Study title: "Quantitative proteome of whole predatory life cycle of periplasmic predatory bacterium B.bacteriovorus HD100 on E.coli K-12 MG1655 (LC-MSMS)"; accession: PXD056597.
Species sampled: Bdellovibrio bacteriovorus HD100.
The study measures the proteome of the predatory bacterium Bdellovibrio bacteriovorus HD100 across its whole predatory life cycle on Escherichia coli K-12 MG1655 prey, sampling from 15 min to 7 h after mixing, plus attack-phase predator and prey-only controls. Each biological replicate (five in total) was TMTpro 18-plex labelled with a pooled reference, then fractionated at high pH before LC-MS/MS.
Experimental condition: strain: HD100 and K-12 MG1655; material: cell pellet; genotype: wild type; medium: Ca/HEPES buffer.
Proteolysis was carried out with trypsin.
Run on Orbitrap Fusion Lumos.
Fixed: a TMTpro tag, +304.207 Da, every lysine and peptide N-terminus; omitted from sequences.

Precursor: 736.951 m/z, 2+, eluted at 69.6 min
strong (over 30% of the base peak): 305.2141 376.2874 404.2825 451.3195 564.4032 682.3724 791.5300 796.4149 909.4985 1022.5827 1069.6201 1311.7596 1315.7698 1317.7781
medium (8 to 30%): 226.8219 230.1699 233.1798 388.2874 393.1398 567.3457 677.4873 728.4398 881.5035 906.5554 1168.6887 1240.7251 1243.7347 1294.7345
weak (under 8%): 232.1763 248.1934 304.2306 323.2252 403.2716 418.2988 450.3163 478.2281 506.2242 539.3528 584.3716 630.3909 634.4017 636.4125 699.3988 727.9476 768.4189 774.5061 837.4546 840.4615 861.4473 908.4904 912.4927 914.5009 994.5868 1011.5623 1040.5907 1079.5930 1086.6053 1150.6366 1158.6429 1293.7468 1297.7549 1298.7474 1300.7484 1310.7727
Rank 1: VYDNILK 0.99
Cleavages seen: 6 of 6 | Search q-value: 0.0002 | Protein's organism: Bdellovibrio bacteriovorus | Order taken from the database: none
Peak labels: [(451.32, "y1"), (564.40, "y2"), (677.49, "y3"), (791.53, "y4"), (906.56, "y5"), (1069.62, "y6"), (404.28, "b1"), (567.35, "b2"), (682.37, "b3"), (796.41, "b4"), (909.50, "b5"), (1022.58, "b6"), (774.51, "y4-NH3"), (376.29, "a1"), (539.35, "a2"), (768.42, "a4"), (881.50, "a5"), (994.59, "a6"), (727.95, "precursor-H2O++"), (728.44, "precursor-NH3++"), (393.14, "YDN internal"), (506.22, "YDNI internal"), (305.21, "cleaved tag")]